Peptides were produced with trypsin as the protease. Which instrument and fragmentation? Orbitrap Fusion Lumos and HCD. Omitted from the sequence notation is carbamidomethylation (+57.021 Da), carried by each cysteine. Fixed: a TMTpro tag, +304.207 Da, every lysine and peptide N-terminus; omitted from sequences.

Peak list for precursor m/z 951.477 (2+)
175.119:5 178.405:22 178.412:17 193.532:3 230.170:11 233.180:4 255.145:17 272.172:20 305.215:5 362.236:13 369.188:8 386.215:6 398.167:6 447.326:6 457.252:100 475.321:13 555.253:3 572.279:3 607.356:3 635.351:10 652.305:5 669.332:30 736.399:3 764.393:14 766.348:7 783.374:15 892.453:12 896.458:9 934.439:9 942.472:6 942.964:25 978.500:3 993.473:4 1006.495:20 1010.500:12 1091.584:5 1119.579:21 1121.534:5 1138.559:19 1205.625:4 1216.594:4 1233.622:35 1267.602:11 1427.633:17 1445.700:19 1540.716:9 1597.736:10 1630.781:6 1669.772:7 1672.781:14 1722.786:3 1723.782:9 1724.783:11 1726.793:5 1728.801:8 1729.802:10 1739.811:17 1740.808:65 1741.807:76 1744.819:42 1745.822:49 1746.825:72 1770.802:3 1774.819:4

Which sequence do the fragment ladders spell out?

The precursor m/z of 951.477 at charge 2+ translates to a neutral mass of 1900.939 Da.

y series | from C-terminus | start H2O + H+ (19.018):
y1 175.119: +156.101 = R
y2 272.172: +97.053 = P
y3 386.215: +114.043 = N
y4 457.252: +71.037 = A
y5 572.279: +115.027 = D
y6 669.332: +97.053 = P
y7 783.374: +114.042 = N
y8 896.458: +113.084 = L/I
y9 1010.500: +114.042 = N
y10 1138.559: +128.059 = Q
y11 1267.602: +129.043 = E
y12 1427.633: +160.031 = C(+57.02)
y13 1540.716: +113.083 = L/I
Interval from the last y ion to the full peptide (MH+): 361.23 = G with the terminal +304.21

The b series is read from the N-terminus and starts from a proton (1.007):
b1 362.236: +361.229 = G with the terminal +304.21
b2 475.321: +113.085 = L/I
b3 635.351: +160.030 = C(+57.02)
b4 764.393: +129.042 = E
b5 892.453: +128.060 = Q
b6 1006.495: +114.042 = N
b7 1119.579: +113.084 = L/I
b8 1233.622: +114.043 = N
b10 1445.700: +212.078 = perhaps D + P (order unknown)
b12 1630.781: +185.081 = perhaps A + N, or G + Q (order unknown)
Interval from the last b ion to the full peptide (MH+ less H2O): 253.16 = perhaps P + R (order unknown)

The peptide GLCEQNLNPDANPR is the match, with a theoretical mass of 1900.939 Da. Caveat: nothing in these steps tells L from I.

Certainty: 0.99
Interpreted peaks: y1 175.119, y2 272.172, y3 386.215, y4 457.252, y5 572.279, y6 669.332, y7 783.374, y8 896.458, y9 1010.500, y10 1138.559, y11 1267.602, y12 1427.633, y13 1540.716, b1 362.236, b2 475.321, b3 635.351, b4 764.393, b5 892.453, b6 1006.495, b7 1119.579, b8 1233.622, b10 1445.700, b12 1630.781, y2-NH3 255.145, y3-NH3 369.188, y5-NH3 555.253, y6-NH3 652.305, y7-NH3 766.348, y9-NH3 993.473, y10-NH3 1121.534, b8-NH3 1216.594, a2 447.326, a3 607.356, a4 736.399, a6 978.500, a7 1091.584, a8 1205.625, prec-H2O++ 942.472, prec-NH3++ 942.964, internal NPDA 398.167, intact tag 305.215